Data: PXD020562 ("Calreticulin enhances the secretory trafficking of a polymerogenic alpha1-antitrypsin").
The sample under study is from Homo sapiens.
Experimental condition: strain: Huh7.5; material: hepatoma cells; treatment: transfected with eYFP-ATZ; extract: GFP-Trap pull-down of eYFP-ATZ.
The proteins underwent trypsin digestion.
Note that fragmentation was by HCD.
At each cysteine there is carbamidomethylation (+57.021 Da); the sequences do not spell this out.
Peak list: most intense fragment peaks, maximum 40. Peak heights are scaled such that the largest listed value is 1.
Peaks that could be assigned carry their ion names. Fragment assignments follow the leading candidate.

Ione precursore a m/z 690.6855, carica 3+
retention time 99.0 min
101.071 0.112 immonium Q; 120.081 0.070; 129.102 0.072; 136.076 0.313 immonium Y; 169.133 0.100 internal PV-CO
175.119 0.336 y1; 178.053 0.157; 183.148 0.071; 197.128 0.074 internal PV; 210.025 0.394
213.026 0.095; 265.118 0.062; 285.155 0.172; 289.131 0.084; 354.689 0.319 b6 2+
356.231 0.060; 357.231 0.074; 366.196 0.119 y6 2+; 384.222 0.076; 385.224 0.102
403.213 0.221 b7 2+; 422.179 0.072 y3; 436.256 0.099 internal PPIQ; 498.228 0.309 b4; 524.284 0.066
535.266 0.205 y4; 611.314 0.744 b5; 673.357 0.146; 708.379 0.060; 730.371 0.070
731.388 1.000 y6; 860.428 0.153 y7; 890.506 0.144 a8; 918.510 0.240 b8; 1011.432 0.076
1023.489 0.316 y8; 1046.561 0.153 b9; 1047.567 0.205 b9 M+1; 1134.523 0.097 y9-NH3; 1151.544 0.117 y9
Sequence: ERPDLPPIQYEPVLCSR as its M+1 isotope
Reliability: 90%
PTMs: only the fixed ones
Theoretical neutral mass: 2068.0412 Da
Share of listed intensity explained: 74%
Protein match: Protein transport protein Sec23A (SEC23A, Q15436)
Position in protein: 47-63
Order taken from the database: E1-D4, P12-V13, C15-S16